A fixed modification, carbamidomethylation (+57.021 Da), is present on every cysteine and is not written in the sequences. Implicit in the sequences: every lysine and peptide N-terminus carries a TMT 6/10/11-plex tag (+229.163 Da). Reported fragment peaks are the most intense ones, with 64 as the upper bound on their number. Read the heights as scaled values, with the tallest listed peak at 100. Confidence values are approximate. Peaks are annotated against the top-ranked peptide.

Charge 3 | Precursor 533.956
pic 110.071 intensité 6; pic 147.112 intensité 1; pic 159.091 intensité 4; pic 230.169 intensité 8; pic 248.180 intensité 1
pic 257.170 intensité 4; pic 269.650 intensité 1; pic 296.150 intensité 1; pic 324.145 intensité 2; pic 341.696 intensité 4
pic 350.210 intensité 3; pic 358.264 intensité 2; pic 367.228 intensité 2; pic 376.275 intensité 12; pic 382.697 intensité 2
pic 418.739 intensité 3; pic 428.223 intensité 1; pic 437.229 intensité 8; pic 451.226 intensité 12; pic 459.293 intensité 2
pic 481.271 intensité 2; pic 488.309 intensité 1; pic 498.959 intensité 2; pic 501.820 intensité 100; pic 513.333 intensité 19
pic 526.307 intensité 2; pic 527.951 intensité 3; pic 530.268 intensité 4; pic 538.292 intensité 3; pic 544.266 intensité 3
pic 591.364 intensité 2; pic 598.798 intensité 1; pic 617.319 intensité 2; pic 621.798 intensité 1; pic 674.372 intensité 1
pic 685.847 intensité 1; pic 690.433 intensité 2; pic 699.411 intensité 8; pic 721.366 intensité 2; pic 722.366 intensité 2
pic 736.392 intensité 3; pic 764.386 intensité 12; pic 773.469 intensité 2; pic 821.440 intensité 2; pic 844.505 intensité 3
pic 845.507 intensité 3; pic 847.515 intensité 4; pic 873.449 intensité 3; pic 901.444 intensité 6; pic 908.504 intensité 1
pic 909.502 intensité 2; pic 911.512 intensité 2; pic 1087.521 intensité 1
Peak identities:
y1 376.275
y2 513.333
y2++ 257.170
y3 699.411
y3++ 350.210
y4++ 418.739
y8++ 617.319
b1 367.228
b2 481.271
b3 538.292
b3++ 269.650
b5 764.386
b5++ 382.697
b6 901.444
b6++ 451.226
b7 1087.521
b7++ 544.266
y1-H2O 358.264
y3-NH3++ 341.696
a5 736.392
a6 873.449
prec-H2O+++ 527.951
Imm-H 110.071
Imm-W 159.091
whole tag 230.169
Rank 1: HNGPEHWHK
Chance of being right: 99%
Lower-ranked matches: none
Mods: only the fixed ones; Elemental formula: C67[13C]8H108N20[15N]2O17; Monoisotopic mass: 1598.8472 Da; Cleavages seen: 7 of 8; Stretches of unproven order: P4-E5

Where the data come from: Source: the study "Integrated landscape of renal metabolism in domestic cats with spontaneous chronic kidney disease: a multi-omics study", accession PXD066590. The sample originates from Felis catus. Sample conditions: material: kidney cortex. The protease used was trypsin. Run on Orbitrap Fusion Lumos.